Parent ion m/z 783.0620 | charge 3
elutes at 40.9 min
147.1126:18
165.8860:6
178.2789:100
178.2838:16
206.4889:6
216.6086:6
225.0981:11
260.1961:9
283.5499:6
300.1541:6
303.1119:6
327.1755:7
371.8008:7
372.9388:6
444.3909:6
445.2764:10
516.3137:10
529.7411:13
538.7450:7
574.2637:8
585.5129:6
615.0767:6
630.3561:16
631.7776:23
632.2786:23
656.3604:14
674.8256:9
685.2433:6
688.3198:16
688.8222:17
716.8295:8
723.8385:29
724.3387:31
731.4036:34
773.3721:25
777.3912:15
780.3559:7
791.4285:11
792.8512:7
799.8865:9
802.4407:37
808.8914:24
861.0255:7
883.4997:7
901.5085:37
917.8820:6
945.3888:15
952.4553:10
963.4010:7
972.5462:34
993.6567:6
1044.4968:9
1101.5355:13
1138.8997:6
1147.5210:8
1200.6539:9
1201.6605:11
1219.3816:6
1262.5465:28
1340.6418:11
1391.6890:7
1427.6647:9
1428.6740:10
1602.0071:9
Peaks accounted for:
| m/z | ion |
|---|---|
| 147.1126 | y_1 +K |
| 260.1961 | y_2 +L |
| 731.4036 | y_7 |
| 802.4407 | y_8 +A |
| 300.1541 | b_3 +LDA |
| 716.8295 | b_12²⁺ |
| 773.3721 | b_13²⁺ +I |
| 808.8914 | b_14²⁺ +A |
| 1044.4968 | b_19²⁺ |
| 799.8865 | b_14-H2O²⁺ |
| 777.3912 | parent-NH3³⁺ |
Best match: LDAPFFAFHDRDIAPEGSTLK
Confidence: 90%
Modified residues: none; Error: -0.1 ppm; Bonds covered: 6 of 20; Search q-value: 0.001; From protein: Xylose isomerase (xylA, P0CI80); Protein's organism: Bacillus subtilis; Measured neutral mass: 2346.164 Da

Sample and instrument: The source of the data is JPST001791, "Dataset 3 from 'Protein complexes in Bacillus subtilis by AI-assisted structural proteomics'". Origin (species): Bacillus subtilis subsp. subtilis str. 168. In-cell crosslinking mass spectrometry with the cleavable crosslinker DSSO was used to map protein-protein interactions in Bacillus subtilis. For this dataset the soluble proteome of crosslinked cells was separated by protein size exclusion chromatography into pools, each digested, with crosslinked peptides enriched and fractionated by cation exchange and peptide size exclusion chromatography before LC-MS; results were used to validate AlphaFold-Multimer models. Cells crosslinked in suspension with DSSO, lysed; soluble proteome fractionated by protein SEC into pools; tryptic digestion; crosslinked peptides enriched by SCX and separated by peptide SEC; Orbitrap Fusion Lumos or Q Exactive HF LC-MS/MS. The sample: strain: 168; material: cells, soluble proteome; treatment: in-cell crosslinking with DSSO; extract: crosslinked peptides enriched by cation exchange and size exclusion chromatography. The proteins had been digested by trypsin. Measured on Orbitrap Fusion Lumos.